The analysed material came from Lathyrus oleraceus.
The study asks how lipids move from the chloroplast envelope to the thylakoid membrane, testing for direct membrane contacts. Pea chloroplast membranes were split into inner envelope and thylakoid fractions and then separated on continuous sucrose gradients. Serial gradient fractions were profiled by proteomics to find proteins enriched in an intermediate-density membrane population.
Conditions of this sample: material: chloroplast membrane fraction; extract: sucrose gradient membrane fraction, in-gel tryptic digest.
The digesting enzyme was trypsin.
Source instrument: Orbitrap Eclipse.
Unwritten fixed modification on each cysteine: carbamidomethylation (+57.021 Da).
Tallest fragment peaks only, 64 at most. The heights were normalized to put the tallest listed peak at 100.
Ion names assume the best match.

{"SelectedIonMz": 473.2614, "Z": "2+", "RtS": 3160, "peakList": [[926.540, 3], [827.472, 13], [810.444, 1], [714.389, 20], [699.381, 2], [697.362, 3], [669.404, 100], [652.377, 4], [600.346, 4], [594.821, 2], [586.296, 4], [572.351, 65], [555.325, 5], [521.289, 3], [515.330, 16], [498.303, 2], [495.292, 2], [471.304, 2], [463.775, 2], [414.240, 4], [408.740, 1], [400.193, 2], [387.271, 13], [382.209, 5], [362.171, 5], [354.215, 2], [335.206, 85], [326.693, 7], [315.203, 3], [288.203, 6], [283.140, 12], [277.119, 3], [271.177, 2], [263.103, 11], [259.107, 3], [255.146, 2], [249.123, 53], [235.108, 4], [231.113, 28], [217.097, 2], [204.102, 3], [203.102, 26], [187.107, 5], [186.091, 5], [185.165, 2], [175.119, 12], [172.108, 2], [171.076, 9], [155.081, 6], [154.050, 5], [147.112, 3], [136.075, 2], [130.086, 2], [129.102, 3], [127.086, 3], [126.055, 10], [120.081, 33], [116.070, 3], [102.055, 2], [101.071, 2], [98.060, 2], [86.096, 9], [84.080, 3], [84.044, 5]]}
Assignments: y1 (175.12) | y2 (288.20) | y3 (387.27) | y4 (515.33) | y5 (572.35) | y6 (669.40) | y6²⁺ (335.21) | y7²⁺ (408.74) | b2 (277.12) | y2-NH3 (271.18) | y4-NH3 (498.30) | y5-NH3 (555.33) | y6-NH3 (652.38) | y6-NH3²⁺ (326.69) | b2-H2O (259.11) | a1 (102.06) | a2 (249.12) | int(PG-CO) (127.09) | int(PG) (155.08) | int(PGQ) (283.14) | int(PGQV) (382.21) | int(PGQVL) (495.29) | immonium E-H2O (84.04) | immonium L/I (86.10) | immonium Q (101.07) | immonium F (120.08)
Top candidate: EFPGQVLR (confidence 99%)
Elemental formula: C43H68N12O12
Calculated mass: 944.5080 Da
Mass error: +0.3 ppm
Share of listed intensity explained: 69%
Bonds covered: 7 of 7
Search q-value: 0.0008
Stretches of unproven order: none